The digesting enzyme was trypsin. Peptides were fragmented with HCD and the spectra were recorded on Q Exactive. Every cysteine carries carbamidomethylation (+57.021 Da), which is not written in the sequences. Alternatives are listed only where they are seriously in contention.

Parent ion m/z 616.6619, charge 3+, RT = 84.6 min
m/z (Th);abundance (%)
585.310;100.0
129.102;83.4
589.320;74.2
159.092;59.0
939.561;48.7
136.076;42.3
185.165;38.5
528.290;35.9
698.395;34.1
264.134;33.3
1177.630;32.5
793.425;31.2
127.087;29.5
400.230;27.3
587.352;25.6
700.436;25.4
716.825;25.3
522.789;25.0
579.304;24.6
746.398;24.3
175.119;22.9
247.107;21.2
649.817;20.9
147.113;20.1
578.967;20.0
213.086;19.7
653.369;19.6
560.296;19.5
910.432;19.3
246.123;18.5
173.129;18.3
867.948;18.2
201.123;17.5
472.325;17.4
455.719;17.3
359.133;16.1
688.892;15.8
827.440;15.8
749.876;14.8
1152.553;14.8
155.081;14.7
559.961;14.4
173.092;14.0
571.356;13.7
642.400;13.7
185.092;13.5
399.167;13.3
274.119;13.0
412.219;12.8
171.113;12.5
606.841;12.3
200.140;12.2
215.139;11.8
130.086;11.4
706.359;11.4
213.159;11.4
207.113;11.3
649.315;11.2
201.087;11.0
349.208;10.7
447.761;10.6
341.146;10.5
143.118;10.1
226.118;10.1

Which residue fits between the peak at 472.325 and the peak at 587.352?
The observed gap, 115.027, agrees with the residue mass of aspartate (D), 115.027.

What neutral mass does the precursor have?
The calculation (m/z − 1.00728) × 3 returns 1846.964 Da.

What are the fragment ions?
589.32 [y11^2], 159.09 [W immonium], 1177.63 [y11], 587.35 [y5], 700.44 [y6], 579.30 [y16^3+i], 746.40 [y14^2], 175.12 [y1], 578.97 [y16^3], 653.37 [y12^2], 560.30 [y15^3+i], 867.95 [y16^2], 472.33 [y4], 359.13 [int GWD], 688.89 [y13^2], 559.96 [y15^3], 412.22 [int DAKP], 171.11 [b2], 447.76 [y8^2], 341.15 [int PGEG], 143.12 [a2]

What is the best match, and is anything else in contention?
LGWDAKPGEGHLDALLR
Estimated confidence: 99%